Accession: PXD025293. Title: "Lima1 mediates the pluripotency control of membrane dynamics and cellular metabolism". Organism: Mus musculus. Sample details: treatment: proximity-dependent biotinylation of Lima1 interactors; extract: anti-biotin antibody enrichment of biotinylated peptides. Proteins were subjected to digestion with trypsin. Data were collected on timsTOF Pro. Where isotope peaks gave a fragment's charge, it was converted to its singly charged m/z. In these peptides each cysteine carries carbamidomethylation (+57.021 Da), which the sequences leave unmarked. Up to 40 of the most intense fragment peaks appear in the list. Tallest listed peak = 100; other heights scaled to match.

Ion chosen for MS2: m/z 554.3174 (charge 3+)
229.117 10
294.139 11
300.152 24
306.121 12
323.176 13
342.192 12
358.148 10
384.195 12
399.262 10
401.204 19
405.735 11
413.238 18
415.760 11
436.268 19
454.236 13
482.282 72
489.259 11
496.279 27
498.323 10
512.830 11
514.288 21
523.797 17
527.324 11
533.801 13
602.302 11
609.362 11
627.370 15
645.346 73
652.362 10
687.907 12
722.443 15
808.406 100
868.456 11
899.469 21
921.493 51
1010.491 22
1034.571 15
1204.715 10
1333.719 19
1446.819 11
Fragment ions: y4 at 482.28, y5 at 645.35, y5^2 at 323.18, y6 at 808.41, y7 at 921.49, y8 at 1034.57, y11 at 1333.72, y12 at 1446.82, b4 at 399.26, b5 at 514.29, b6 at 627.37, b5-H2O at 496.28, b6-H2O at 609.36, b7-H2O at 722.44, int. DI at 229.12, int. TLAD at 401.20, int. LADI at 413.24
Matches:
* ITLADILLYYGLHR (confidence 99%)
Modified residues: none; Formula: C79H125N19O20; Theoretical neutral mass: 1659.9348 Da; Intensity explained: 62%; Bond coverage: 9 of 13; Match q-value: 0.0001; From protein: Eukaryotic translation elongation factor 1 epsilon-1 (Eef1e1, Q9D1M4); Species: Mus musculus